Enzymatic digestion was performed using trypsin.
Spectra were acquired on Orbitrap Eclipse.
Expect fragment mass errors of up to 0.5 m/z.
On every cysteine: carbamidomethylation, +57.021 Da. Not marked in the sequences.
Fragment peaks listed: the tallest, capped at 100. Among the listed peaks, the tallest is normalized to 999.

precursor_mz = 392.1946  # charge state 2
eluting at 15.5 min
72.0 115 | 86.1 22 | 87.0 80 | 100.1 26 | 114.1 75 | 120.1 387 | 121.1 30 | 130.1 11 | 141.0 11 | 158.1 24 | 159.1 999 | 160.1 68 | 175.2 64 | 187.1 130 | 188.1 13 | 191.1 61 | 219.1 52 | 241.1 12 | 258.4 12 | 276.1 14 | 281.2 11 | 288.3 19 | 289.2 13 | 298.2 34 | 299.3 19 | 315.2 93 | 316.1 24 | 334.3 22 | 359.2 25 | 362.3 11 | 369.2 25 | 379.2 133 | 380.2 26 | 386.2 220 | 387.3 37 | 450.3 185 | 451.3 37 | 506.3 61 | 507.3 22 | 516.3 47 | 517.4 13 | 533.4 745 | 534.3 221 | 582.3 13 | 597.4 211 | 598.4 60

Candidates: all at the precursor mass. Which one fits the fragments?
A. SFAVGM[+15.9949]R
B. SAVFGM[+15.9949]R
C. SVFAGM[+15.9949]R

Option C.

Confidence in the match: 98%
Interpreted peaks: imm(V) 72.0 | imm(F) 120.1 | y1-NH3 158.1 | a2 159.1 | y1 175.2 | b2 187.1 | b3 334.3 | y3 379.2 | y3 13C 380.2 | y4 450.3 | y4 13C 451.3 | y5 597.4 | y5 13C 598.4